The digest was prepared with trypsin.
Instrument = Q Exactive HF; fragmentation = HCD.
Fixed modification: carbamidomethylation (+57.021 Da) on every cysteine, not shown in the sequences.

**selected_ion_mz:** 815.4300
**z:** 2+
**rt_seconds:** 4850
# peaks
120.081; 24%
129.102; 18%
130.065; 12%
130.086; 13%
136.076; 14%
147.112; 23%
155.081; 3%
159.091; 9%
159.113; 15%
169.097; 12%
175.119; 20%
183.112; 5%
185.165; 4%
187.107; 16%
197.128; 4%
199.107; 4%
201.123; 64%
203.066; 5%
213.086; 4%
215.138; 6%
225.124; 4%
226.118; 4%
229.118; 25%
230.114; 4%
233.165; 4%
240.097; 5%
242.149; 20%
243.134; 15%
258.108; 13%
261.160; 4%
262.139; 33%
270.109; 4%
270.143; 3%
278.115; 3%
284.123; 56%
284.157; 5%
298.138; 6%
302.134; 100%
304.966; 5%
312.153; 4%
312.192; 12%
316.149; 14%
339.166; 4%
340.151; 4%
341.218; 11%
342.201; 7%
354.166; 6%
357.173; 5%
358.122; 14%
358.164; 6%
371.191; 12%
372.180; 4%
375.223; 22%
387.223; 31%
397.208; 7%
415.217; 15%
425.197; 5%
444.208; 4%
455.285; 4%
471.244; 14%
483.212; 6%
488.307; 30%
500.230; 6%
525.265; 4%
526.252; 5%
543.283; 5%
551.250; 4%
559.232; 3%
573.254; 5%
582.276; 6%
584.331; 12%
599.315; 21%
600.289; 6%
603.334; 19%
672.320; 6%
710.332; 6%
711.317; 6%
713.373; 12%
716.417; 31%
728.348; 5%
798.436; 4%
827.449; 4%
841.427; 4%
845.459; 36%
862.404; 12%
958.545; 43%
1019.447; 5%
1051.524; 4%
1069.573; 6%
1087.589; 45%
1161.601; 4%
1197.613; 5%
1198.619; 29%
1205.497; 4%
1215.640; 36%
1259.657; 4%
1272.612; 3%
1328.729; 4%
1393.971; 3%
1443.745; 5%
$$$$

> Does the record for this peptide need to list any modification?
No, none.

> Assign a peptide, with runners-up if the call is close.
VSDIQELELDLIDK
Assignment confidence: 99%

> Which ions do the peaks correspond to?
[(129.102, "y1-18"), (130.086, "y1-17"), (147.112, "y1"), (159.113, "a2"), (169.097, "b2-18"), (187.107, "b2"), (201.123, "DI-28 internal"), (203.066, "SD internal"), (215.138, "EL-28 internal"), (225.124, "EL-18 internal"), (229.118, "DI internal"), (230.114, "QE-28 internal"), (240.097, "QE-18 internal"), (242.149, "IQ internal"), (243.134, "EL internal"), (258.108, "QE internal"), (262.139, "y2"), (284.123, "b3-18"), (298.138, "SDI-18 internal"), (302.134, "b3"), (316.149, "SDI internal"), (342.201, "LDL internal"), (357.173, "DIQ internal"), (371.191, "IQE internal"), (375.223, "y3"), (387.223, "a4"), (397.208, "b4-18"), (415.217, "b4"), (444.208, "SDIQ internal"), (455.285, "LDLI internal"), (471.244, "LELD internal"), (488.307, "y4"), (500.230, "QELE internal"), (525.265, "b5-18"), (526.252, "b5-17"), (599.315, "y10-18^2+"), (603.334, "y5"), (672.320, "b6"), (713.373, "y12-18^2+"), (716.417, "y6"), (827.449, "y7-18"), (845.459, "y7"), (958.545, "y8"), (1069.573, "y9-18"), (1087.589, "y9"), (1198.619, "y10-17"), (1215.640, "y10"), (1328.729, "y11"), (1443.745, "y12")]

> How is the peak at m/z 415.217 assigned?
The ion observed at m/z 415.217 is b4. It represents the first 4 residues (VSDI), charge 1+.

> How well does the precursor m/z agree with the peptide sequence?
Computed m/z 815.4327, giving -3.3 ppm error.